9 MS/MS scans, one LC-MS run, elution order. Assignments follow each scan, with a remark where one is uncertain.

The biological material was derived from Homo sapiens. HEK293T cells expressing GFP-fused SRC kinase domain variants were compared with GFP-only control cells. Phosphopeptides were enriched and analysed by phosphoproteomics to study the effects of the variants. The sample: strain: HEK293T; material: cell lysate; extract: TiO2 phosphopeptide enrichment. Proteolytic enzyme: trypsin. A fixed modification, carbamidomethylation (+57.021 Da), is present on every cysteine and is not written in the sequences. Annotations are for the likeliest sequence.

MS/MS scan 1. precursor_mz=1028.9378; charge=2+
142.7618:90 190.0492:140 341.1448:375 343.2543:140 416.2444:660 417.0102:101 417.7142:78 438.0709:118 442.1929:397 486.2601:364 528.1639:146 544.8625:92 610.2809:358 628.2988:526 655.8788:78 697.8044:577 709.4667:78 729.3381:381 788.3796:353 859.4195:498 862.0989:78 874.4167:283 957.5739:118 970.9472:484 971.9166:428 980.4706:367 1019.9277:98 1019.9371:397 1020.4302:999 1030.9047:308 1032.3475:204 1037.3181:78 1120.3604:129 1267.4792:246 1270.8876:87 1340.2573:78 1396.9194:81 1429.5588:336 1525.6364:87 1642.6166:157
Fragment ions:
416.2444: y4
788.3796: y7
859.4195: y8
1429.5588: y13
971.9166: y18²⁺
341.1448: b3
442.1929: b4
628.2988: b6
729.3381: b7
874.4167: y17-H3PO4²⁺
610.2809: b6-H2O
1019.9371: p-H2O²⁺
1020.4302: p-NH3²⁺
Hits:
1. NPETSVTQS[Phospho]SSAQDEPATK (70%)
2. NPETSVTQSS[Phospho]SAQDEPATK (15%)
3. NPETSVT[Phospho]QSSSAQDEPATK (5%)

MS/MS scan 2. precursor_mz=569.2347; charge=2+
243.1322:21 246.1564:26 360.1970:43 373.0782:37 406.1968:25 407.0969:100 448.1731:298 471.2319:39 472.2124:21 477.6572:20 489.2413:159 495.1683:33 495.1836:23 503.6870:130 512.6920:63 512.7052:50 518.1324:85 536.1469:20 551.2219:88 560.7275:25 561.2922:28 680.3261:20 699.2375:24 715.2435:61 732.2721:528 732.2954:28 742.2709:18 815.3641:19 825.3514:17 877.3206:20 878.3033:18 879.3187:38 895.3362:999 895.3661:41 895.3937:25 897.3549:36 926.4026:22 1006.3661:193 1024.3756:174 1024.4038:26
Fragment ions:
246.1564: y2
360.1970: y3
489.2413: y4
732.2721: y5
895.3362: y6
448.1731: y6²⁺
1024.3756: y7
512.6920: y7²⁺
243.1322: b2
406.1968: b3
471.2319: y4-H2O
472.2124: y4-NH3
715.2435: y5-NH3
877.3206: y6-H2O
878.3033: y6-NH3
1006.3661: y7-H2O
503.6870: y7-H2O²⁺
560.7275: p-NH3²⁺
373.0782: internal Y[Phospho]E
407.0969: internal YY[Phospho]
Hits:
1. LEYY[Phospho]ENAR (99%)
Calculated monoisotopic mass: 1136.4540 Da
Intensity explained: 82%
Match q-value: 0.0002
Order taken from the database: A7-R8

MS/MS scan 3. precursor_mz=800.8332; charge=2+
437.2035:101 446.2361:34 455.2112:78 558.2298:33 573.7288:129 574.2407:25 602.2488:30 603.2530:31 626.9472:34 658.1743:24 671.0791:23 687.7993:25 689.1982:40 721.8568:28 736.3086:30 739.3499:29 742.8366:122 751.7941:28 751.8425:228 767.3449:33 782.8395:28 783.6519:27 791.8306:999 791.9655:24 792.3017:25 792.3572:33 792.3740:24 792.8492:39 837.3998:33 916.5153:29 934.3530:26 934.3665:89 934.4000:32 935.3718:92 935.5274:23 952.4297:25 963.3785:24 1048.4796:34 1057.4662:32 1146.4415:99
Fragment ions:
934.3665: y8
1146.4415: y10
573.7288: y10²⁺
736.3086: y13²⁺
455.2112: b4
739.3499: y7-H3PO4
1048.4796: y10-H3PO4
437.2035: b4-H2O
1057.4662: b10-H3PO4
751.8425: p-H3PO4²⁺
791.8306: p-H2O²⁺
792.3017: p-NH3²⁺
935.3718: y8 13C
Hits:
1. EPLDPDPSHS[Phospho]PSDK (65%)
2. EPLDPDPS[Phospho]HSPSDK (15%)
3. EPLDPDPSHSPS[Phospho]DK (10%)

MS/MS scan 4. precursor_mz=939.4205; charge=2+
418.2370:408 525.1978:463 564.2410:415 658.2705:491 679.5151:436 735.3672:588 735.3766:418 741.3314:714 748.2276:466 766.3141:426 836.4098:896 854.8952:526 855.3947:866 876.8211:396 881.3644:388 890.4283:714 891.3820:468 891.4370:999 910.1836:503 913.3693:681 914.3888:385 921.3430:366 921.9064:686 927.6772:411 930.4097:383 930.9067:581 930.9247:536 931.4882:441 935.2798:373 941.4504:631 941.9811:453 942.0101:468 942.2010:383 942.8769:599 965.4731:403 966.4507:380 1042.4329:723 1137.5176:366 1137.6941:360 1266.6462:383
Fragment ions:
418.2370: y4
735.3672: y7
836.4098: y8
1137.5176: y11
741.3314: b5
913.3693: b7
1042.4329: b8
766.3141: b13²⁺
881.3644: y15-NH3²⁺
890.4283: p-H3PO4²⁺
930.4097: p-H2O²⁺
930.9067: p-NH3²⁺
Hits:
1. VY[Phospho]RIEGDETSTEAATR (90%)
Calculated monoisotopic mass: 1876.8204 Da
Intensity explained: 33%
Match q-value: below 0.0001
Order taken from the database: V1-E5, G6-D7, S10-E12, A14-R16

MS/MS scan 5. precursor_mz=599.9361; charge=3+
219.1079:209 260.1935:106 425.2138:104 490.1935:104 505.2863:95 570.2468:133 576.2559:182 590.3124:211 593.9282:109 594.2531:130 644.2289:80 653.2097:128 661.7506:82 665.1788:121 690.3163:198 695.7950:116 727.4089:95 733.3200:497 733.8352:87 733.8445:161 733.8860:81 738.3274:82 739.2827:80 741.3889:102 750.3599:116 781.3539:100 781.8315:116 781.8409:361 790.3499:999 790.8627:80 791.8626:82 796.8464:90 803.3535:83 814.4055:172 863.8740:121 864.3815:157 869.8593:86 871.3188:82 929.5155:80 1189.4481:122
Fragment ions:
260.1935: y2
590.3124: y5
814.4055: y7
733.3200: y12²⁺
790.3499: y13²⁺
863.8740: y14²⁺
576.2559: y14³⁺
871.3188: b7
781.3539: y13-H2O²⁺
781.8315: y13-NH3²⁺
593.9282: p-H2O³⁺
594.2531: p-NH3³⁺
425.2138: internal LSHS
864.3815: y14²⁺ 13C
Hits:
1. AFNSY[Phospho]AHLSHSQDIK (99%)
Calculated monoisotopic mass: 1796.7883 Da
Intensity explained: 50%
Order taken from the database: S4-H7, S9-H10, S11-D13, I14-K15

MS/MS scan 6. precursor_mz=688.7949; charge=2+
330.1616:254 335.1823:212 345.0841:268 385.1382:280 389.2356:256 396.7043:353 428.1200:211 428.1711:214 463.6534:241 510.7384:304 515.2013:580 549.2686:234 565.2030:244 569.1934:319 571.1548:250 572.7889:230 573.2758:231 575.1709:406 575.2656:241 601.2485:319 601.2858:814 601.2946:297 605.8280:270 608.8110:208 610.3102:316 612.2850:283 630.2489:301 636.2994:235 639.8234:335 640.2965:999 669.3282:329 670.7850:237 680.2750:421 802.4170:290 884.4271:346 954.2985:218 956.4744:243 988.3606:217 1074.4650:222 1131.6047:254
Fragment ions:
389.2356: y3
802.4170: y6
345.0841: b2
575.1709: b4
988.3606: b7
428.1200: b3-H2O
680.2750: p-NH3²⁺
Hits:
1. Y[Phospho]TTEFHELEK (85%)
Calculated monoisotopic mass: 1375.5697 Da
Intensity explained: 17%
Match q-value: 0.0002
Order taken from the database: Y1-T2, T3-E4, F5-E7, L8-K10

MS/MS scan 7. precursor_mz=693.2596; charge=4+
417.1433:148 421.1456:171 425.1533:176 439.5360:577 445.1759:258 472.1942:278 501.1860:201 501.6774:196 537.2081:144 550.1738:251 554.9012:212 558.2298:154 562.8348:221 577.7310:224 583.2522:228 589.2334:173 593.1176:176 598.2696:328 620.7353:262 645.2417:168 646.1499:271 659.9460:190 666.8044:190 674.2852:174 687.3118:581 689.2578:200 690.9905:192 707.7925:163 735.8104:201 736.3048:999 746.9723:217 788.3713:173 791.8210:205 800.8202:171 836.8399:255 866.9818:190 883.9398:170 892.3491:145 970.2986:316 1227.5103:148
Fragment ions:
577.7310: y9²⁺
707.7925: y11²⁺
472.1942: y11³⁺
736.3048: y12²⁺
800.8202: y13²⁺
970.2986: b8
550.1738: b9²⁺
687.3118: y12-H3PO4²⁺
791.8210: y13-H2O²⁺
892.3491: y15-NH3²⁺
501.1860: b9-H3PO4²⁺
Hits:
1. DGDEKT[Phospho]DEEAEGPYSDNEMLT[Phospho]HK (50%)
2. DGDEKT[Phospho]DEEAEGPYS[Phospho]DNEMLTHK (25%)
3. DGDEKT[Phospho]DEEAEGPY[Phospho]SDNEMLTHK (10%)

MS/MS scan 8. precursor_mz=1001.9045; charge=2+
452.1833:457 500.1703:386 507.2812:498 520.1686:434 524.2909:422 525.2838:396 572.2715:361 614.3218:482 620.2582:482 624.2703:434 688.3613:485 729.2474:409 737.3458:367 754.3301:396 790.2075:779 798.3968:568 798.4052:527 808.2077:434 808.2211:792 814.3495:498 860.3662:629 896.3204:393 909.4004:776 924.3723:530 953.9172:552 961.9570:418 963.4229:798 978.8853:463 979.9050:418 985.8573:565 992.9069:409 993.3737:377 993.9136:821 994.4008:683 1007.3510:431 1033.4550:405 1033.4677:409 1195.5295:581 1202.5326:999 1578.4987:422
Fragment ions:
963.4229: y7
452.1833: b4
624.2703: b6
924.3723: y16-H2O²⁺
992.9069: p-H2O²⁺
Hits:
1. HAQDTAEGDDVTY[Phospho]MLEK (55%)

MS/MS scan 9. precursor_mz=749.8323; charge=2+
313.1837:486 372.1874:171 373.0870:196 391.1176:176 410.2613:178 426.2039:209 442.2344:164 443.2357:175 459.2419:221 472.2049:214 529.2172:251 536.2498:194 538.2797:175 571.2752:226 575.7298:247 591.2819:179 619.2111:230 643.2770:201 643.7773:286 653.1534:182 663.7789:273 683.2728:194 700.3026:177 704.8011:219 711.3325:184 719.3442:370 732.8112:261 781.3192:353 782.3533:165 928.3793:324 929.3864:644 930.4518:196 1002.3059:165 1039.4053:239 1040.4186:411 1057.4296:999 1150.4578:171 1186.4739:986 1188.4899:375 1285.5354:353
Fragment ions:
538.2797: y4
781.3192: y5
928.3793: y6
1057.4296: y7
529.2172: y7²⁺
1186.4739: y8
1285.5354: y9
643.2770: y9²⁺
700.3026: y10²⁺
313.1837: b3
442.2344: b4
571.2752: b5
1039.4053: y7-H2O
1040.4186: y7-NH3
472.2049: internal NVEE
643.7773: y9²⁺ 13C
Hits:
1. VNVEEFY[Phospho]EVYK (90%)
2. VNVEEFYEVY[Phospho]K (10%)
Calculated monoisotopic mass: 1497.6429 Da
Intensity explained: 51%
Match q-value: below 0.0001
Order taken from the database: E8-K11